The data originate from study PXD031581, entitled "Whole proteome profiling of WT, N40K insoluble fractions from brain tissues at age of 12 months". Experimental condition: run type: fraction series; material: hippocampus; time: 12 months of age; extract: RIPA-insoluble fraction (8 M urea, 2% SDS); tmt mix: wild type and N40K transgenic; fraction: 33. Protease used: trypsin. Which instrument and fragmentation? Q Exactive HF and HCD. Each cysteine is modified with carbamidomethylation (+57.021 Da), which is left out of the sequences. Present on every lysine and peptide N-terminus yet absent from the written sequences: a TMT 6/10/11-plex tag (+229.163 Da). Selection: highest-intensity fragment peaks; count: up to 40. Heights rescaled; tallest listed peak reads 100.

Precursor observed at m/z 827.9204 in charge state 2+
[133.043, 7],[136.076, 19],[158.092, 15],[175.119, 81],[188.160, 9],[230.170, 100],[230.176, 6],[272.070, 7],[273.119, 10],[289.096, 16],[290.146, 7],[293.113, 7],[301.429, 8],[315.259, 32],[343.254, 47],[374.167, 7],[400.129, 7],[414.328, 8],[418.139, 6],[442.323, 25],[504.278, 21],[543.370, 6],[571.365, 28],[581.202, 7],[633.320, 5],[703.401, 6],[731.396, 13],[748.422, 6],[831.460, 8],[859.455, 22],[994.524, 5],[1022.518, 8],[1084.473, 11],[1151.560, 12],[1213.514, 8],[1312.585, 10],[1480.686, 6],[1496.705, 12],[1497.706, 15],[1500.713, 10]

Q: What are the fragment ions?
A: 175.119 (y1 +R) | 290.146 (y2 +D) | 504.278 (y4 +LT) | 633.320 (y5 +E) | 1084.473 (y8 +CQY) | 1213.514 (y9 +E) | 1312.585 (y10 +V) | 343.254 (b1 +L) | 442.323 (b2 +V) | 571.365 (b3 +E) | 731.396 (b4 +C) | 859.455 (b5 +Q) | 1022.518 (b6 +Y) | 1151.560 (b7 +E) | 158.092 (y1-NH3) | 273.119 (y2-NH3) | 374.167 (y3-NH3) | 315.259 (a1) | 414.328 (a2) | 543.370 (a3) | 703.401 (a4) | 831.460 (a5) | 994.524 (a6) | 289.096 (internal-CQ) | 293.113 (internal-YE) | 400.129 (internal-ECQ-H2O) | 418.139 (internal-ECQ) | 581.202 (internal-ECQY) | 133.043 (Imm-C(cam)) | 136.076 (Imm-Y) | 230.170 (whole tag)

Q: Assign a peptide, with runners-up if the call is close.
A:
1) LVECQYELTDR | 99%